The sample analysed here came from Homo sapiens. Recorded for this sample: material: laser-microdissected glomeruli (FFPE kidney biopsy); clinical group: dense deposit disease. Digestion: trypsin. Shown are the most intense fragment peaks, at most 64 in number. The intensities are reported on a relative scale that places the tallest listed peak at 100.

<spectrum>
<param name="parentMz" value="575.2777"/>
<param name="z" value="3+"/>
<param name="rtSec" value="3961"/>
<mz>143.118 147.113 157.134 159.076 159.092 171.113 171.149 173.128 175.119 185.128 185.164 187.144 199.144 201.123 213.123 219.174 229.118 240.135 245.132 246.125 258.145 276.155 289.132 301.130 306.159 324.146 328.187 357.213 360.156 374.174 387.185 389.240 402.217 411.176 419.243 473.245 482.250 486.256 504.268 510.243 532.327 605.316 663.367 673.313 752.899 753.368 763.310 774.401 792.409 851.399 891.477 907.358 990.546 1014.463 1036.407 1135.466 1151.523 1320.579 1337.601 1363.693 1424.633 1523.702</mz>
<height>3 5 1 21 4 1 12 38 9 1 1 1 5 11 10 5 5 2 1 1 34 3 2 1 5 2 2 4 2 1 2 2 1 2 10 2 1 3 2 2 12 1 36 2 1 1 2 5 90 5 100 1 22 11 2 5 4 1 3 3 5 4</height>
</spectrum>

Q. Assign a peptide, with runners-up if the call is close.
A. SLVSWHYCMIDIEK
Certainty: very high, 99%

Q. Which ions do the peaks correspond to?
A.
m/z 173.13: a2
m/z 258.15: y2-H2O
m/z 1014.46: y8
m/z 201.12: b2
m/z 147.11: y1
m/z 851.40: y7
m/z 1424.63: y11
m/z 1523.70: y12
m/z 159.09: Imm-W
m/z 1151.52: y9
m/z 276.16: y2
m/z 486.26: y4-H2O
m/z 1337.60: y10
m/z 389.24: y3
m/z 411.18: SWH internal
m/z 360.16: MID internal
m/z 504.27: y4
m/z 473.25: MIDI internal
m/z 510.24: VSWH internal
m/z 1320.58: y10-NH3

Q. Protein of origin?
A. Desmoplakin (DSP, P15924), residues 546 to 559.

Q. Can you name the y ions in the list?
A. y1, y2, y3, y4, y7, y8, y9, y10, y11 and y12.

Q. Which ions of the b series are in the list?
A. b2.